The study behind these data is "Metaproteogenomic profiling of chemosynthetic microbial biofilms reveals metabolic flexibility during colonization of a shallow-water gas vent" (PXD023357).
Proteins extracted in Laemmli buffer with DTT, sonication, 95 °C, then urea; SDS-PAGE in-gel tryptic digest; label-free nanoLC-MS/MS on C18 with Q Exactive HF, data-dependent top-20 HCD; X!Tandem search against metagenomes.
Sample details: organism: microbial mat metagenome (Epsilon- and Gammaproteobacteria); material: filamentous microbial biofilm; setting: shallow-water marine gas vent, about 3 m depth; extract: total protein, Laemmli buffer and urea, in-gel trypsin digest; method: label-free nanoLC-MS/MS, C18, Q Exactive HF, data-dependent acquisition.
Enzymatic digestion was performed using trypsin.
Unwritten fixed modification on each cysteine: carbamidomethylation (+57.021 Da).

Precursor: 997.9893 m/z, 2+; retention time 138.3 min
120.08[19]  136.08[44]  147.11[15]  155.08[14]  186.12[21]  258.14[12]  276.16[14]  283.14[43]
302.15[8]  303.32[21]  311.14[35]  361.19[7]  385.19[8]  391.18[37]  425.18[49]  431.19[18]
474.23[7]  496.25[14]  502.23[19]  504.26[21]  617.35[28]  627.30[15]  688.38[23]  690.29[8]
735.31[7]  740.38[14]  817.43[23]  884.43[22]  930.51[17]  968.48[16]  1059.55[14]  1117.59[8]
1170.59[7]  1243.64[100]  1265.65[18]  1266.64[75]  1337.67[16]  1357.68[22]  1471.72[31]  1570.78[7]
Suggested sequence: YFNVNNPSEIEALIDEK - near certain, 99%
Modifications: none
Chemical formula: C89H135N21O31
Precursor mass error: +0.4 ppm
Matched intensity: 65%
Bonds covered: 14 of 16
Precursor neutral mass: 1993.964 Da
Fragment assignments: y11 = 1243.64, b3 = 425.18, imm Y = 136.08, a2 = 283.14, y3 = 391.18, b2 = 311.14, y13 = 1471.72, y5 = 617.35, y7 = 817.43, y6 = 688.38, y12 = 1357.68, y4 = 504.26, imm F = 120.08, y8 = 930.51, y1 = 147.11, int PSEIEA = 627.30, y2 = 276.16, y9 = 1059.55, y2-H2O = 258.14, int FNV = 361.19, b6-NH3 = 735.31, y14 = 1570.78